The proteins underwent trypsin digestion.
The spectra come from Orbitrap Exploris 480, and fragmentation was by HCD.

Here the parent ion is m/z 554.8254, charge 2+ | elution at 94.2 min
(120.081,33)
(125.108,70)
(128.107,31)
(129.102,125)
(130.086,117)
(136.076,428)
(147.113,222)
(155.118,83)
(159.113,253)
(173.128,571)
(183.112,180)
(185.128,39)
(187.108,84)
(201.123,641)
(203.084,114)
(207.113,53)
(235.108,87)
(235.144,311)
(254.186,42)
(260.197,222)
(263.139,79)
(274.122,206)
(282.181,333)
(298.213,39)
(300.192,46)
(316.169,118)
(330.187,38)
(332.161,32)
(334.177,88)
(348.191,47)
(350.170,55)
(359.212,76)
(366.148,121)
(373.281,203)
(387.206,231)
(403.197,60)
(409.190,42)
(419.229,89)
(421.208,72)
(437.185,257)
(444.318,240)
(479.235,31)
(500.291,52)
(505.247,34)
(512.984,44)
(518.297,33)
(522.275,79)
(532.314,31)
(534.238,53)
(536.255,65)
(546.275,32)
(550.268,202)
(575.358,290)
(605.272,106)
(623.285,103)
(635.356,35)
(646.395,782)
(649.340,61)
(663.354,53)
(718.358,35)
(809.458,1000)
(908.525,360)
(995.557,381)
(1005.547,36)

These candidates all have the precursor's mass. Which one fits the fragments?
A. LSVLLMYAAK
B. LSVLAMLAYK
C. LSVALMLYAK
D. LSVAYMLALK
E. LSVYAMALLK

E
Per candidate, the matched b and y ions number 6 for A, 6 for B, 6 for C, 9 for D and 11 for E.

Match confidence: 99%
What each peak is: 129.102 = y(1)-18 | 130.086 = y(1)-17 | 136.076 = immonium Y | 147.113 = y(1) | 159.113 = int(SV-28) | 173.128 = a(2) | 183.112 = b(2)-18 | 185.128 = int(AL) | 187.108 = int(SV) | 201.123 = b(2) | 203.084 = int(AM) | 207.113 = int(YA-28) | 235.108 = int(YA) | 235.144 = int(VY-28) | 260.197 = y(2) | 263.139 = int(VY) | 274.122 = int(AMA) | 282.181 = b(3)-18 | 298.213 = int(ALL) | 300.192 = b(3) | 316.169 = int(MAL) | 332.161 = int(SVY-18) | 334.177 = int(VYA) | 350.170 = int(SVY) | 366.148 = int(YAM) | 373.281 = y(3) | 387.206 = int(AMAL) | 421.208 = int(SVYA) | 437.185 = int(YAMA) | 444.318 = y(4) | 575.358 = y(5) | 646.395 = y(6) | 718.358 = b(7)-18 | 809.458 = y(7) | 908.525 = y(8) | 995.557 = y(9)